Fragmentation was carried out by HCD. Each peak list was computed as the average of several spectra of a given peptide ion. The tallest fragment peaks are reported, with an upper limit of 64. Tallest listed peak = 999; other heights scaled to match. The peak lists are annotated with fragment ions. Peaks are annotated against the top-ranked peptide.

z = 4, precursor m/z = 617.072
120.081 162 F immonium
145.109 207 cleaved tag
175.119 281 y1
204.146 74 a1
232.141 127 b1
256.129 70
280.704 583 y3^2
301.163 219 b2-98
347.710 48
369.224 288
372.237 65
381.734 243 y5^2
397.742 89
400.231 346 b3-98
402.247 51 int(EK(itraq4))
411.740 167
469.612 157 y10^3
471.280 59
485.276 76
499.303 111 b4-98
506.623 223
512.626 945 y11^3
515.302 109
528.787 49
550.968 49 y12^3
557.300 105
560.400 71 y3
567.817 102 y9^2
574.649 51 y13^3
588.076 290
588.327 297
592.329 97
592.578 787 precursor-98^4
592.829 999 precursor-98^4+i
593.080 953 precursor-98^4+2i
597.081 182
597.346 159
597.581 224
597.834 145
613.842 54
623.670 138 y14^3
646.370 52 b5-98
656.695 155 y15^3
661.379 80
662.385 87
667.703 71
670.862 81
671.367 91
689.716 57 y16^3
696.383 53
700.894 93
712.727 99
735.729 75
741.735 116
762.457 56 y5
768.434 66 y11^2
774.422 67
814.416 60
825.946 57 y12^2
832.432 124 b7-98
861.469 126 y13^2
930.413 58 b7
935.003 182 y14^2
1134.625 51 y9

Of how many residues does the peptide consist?
Peptide length = 18 residues.

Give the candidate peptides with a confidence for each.
(itraq4)-SS(ph)VVFADEK(itraq4)AATESDLK(itraq4)R, probability 90%; (itraq4)-S(ph)SVVFADEK(itraq4)AATESDLK(itraq4)R, probability 5%

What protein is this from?
Dedicator of cytokinesis protein 2 (Dock2, Q8C3J5), residues 1703 to 1720.